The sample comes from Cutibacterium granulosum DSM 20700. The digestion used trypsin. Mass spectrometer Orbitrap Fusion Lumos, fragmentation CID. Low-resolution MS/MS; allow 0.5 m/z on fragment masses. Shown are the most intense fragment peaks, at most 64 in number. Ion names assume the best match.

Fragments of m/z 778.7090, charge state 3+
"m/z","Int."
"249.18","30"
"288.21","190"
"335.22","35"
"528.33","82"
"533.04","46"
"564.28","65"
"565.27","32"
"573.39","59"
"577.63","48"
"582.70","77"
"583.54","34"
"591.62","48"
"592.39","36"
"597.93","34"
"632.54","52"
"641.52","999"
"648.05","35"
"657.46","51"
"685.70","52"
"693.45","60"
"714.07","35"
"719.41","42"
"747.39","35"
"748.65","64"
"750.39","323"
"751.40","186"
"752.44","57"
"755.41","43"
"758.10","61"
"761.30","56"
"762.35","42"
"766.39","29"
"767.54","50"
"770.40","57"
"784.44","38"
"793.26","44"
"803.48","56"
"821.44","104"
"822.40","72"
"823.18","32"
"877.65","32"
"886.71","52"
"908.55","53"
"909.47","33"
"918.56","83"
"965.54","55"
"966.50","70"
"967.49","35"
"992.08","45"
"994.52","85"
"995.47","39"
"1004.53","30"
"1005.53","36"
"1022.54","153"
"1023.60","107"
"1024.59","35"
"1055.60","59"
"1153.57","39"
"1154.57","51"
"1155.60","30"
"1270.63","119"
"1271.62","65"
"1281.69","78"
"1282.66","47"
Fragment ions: 335.22 y3 | 564.28 y5 | 693.45 y6 | 750.39 y7 | 821.44 y8 | 908.55 y9 | 965.54 y10 | 1022.54 y11 | 1153.57 y12 | 719.41 b7 | 803.48 y8-H2O | 1004.53 y11-H2O | 1005.53 y11-NH3 | 573.39 b6-H2O | 565.27 y5+i | 751.40 y7+i | 909.47 y9+i | 1023.60 y11+i
Likeliest peptide: PVHVASQDFTVMGGSAGETQSTK
ID confidence: 99%
Competing matches: none in contention
Modified residues: none
Molecular formula: C98H156N28O36S
Calculated mass: 2333.0958 Da
Share of listed intensity explained: 30%
Bonds covered: 10 of 22
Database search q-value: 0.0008
Species: Cutibacterium granulosum
Observed mass: 2333.105 Da
Stretches of unproven order: P1-Q7, D8-V11, T19-Q20, S21-K23